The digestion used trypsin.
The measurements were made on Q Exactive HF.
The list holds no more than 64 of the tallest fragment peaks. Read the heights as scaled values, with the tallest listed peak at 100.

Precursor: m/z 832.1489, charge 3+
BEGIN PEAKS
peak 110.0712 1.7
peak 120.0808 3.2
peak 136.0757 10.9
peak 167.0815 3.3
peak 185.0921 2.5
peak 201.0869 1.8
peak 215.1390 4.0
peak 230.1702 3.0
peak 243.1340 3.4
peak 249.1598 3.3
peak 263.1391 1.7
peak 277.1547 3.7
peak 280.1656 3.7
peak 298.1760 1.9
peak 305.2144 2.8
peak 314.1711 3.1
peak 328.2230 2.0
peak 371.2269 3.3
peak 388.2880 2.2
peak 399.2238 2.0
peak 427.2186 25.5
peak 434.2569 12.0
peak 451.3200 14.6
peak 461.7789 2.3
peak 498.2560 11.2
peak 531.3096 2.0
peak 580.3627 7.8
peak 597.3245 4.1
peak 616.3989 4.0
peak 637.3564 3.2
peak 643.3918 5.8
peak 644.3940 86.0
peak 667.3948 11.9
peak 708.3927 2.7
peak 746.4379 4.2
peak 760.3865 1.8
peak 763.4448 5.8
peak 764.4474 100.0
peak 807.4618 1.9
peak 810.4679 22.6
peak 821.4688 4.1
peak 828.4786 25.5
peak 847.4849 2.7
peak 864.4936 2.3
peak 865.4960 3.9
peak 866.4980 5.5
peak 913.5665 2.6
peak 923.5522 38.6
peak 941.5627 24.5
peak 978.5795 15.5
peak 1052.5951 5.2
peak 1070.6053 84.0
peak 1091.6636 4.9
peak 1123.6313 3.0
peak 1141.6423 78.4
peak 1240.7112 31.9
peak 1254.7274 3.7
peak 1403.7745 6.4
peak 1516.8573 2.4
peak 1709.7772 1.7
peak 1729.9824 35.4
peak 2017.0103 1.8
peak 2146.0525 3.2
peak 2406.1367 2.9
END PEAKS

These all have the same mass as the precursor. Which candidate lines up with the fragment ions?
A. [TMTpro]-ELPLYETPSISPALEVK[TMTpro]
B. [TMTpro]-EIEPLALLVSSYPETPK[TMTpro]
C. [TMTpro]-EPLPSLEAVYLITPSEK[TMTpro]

[TMTpro]-EPLPSLEAVYLITPSEK[TMTpro], candidate C. Matched b and y ions: 3 for A, 2 for B and 18 for C.

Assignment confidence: 99%
Identified fragments: 764.4474 [y4], 644.3940 [b3], 1070.6053 [b7], 1141.6423 [b8], 923.5522 [b6-H2O], 1240.7112 [b9], 828.4786 [b5], 427.2186 [int(PSLE)], 941.5627 [b6], 810.4679 [b5-H2O], 978.5795 [y6], 451.3200 [y1], 434.2569 [b1], 667.3948 [y3], 498.2560 [int(PSLEA)], 136.0757 [immonium Y], 580.3627 [y2], 1403.7745 [b10], 1052.5951 [b7-H2O], 1091.6636 [y7], 746.4379 [y4-H2O], 597.3245 [int(PSLEAV)], 215.1390 [int(IT)], 616.3989 [a3], 865.4960 [y5], 1254.7274 [y8], 277.1547 [int(YL)], 280.1656 [int(LPS-H2O)], 243.1340 [int(LE)], 249.1598 [int(YL-CO)], 167.0815 [int(PS-H2O)], 637.3564 [int(PLPSLE)], 314.1711 [int(LEA)], 1123.6313 [b8-H2O], 305.2144 [tag ion], 847.4849 [y5-H2O], 913.5665 [a6], 185.0921 [int(PS)], 1516.8573 [b11], 399.2238 [int(ITPS)], 328.2230 [int(LIT)], 531.3096 [b2], 298.1760 [int(LPS)], 201.0869 [int(EA)], 263.1391 [int(VY)]